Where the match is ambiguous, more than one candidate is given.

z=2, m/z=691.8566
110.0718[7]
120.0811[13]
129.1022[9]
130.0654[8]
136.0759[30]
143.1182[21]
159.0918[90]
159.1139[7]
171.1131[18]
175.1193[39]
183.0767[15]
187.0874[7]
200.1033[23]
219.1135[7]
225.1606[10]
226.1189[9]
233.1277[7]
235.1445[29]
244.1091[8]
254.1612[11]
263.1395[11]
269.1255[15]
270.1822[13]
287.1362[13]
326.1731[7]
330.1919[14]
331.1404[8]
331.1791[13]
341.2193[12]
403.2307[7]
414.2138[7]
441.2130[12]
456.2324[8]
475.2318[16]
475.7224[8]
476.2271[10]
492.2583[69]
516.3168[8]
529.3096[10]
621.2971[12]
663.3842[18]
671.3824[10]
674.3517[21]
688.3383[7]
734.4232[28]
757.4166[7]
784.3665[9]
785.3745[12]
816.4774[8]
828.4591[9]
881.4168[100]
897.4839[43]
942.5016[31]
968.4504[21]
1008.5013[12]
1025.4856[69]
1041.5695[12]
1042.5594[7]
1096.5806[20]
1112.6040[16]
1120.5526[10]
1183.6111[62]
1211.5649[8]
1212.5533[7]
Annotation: y1 +R 175.1193 | y3 +LD 403.2307 | y4 +I 516.3168 | y5 +F 663.3842 | y6 +A 734.4232 | y7 +Y 897.4839 | y9 +AQ 1096.5806 | y10 +S 1183.6111 | b2 +AQ 200.1033 | b3 +S 287.1362 | b2-NH3 183.0767 | b3-H2O 269.1255 | immonium F 120.0811 | immonium Y 136.0759
Proposed peptide: AQSAQYAFILDR
How sure: high
Mods: none; Elemental formula: C62H95N17O19; Calculated monoisotopic mass: 1381.6990 Da; Precursor mass error: -0.3 ppm; Matched intensity: 28%; Bond coverage: 8 of 11; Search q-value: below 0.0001; Measured neutral mass: 1381.699 Da; Order taken from the database: A1-Q2, A4-Q5, L10-D11
Probably co-isolated: VAVAVNALDSIGPR (2+, m/z 691.39): b2 171.1131 | b3 270.1822 | b4 341.2193 | y5 529.3096 | y7 757.4166 | y8 828.4591 | y9 942.5016 | y10 1041.5695 | y11 1112.6040

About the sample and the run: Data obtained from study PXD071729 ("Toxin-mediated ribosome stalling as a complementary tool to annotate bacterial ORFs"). Species: Mycobacterium tuberculosis H37Rv. The study uses induction of the ribosome-stalling toxin VapC4 in Mycobacterium tuberculosis to find newly synthesized proteins and help annotate open reading frames. A vapC4 expression plasmid was induced (or not) with anhydrotetracycline in a parental strain and a vapBC4 deletion strain, and nascent proteins were labelled and enriched. Enzyme used for proteolysis: trypsin. The measurements were made on Orbitrap Eclipse.